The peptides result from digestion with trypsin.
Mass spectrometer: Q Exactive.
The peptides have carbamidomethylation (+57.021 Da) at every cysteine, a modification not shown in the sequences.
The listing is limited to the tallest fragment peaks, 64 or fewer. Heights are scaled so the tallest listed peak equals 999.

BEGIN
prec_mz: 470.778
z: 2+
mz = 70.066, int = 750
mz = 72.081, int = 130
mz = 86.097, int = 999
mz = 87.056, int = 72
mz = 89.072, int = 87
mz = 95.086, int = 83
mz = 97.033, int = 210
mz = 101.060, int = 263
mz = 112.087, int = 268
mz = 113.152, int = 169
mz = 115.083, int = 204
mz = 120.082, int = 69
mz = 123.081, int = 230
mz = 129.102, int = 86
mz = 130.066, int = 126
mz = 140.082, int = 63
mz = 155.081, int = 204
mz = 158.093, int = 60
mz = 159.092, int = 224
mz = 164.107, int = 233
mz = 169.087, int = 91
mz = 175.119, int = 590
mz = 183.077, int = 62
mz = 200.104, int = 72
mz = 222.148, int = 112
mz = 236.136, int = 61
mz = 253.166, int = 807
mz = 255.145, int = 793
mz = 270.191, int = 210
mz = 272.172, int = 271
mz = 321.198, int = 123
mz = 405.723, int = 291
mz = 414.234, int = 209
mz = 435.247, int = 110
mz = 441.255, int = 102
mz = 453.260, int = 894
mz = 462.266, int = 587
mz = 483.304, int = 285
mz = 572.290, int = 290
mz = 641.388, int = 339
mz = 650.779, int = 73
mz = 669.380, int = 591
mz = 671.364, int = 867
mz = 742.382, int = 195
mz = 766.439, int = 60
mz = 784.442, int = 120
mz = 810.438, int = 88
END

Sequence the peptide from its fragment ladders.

Taking the precursor at m/z 470.778 with its charge of 2+, we get a neutral mass of 939.541 Da.

y ions, from the C-terminus, starting at water plus a proton (19.018):
y1 175.119: +156.101 = R
y2 272.172: +97.053 = P
y4 572.290: +300.118 = perhaps H + Y, or N + W (order unknown)
y5 671.364: +99.074 = V
Taking the last y ion from MH+ leaves 269.18 = perhaps L/I + R (order unknown)

b series read N-terminus first; origin at a proton (1.007):
b2 270.191: +269.184 = perhaps L/I + R (order unknown)
b4 483.304: +213.113 = perhaps G + R, or N + V (order unknown)
b5 669.380: +186.076 = W
b6 766.439: +97.059 = P
From the last b ion to the whole peptide (MH+, less water): 156.10 = R

b 483.304 plus y 572.290 differs from the neutral mass plus two protons by 114.04 = N

The steps fix [269.184 Da]VNWPR, where a mass stands for residues that they leave open.

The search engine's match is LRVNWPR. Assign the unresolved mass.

The gap of 269.184 is LR, calculated 269.185.
Calculated mass 939.540 Da; observed 939.541 Da.

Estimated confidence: confident
Marked peaks: {"175.119": "y1+", "272.172": "y2+", "572.290": "y4+", "671.364": "y5+", "414.234": "y6++", "270.191": "b2+", "483.304": "b4+", "669.380": "b5+", "766.439": "b6+", "158.093": "y1-NH3+", "255.145": "y2-NH3+", "810.438": "y6-NH3+", "405.723": "y6-NH3++", "253.166": "b2-NH3+", "641.388": "a5+", "462.266": "precursor-NH3++", "70.066": "imm P", "72.081": "imm V", "86.097": "imm L/I", "87.056": "imm N", "112.087": "imm R-NH3", "159.092": "imm W"}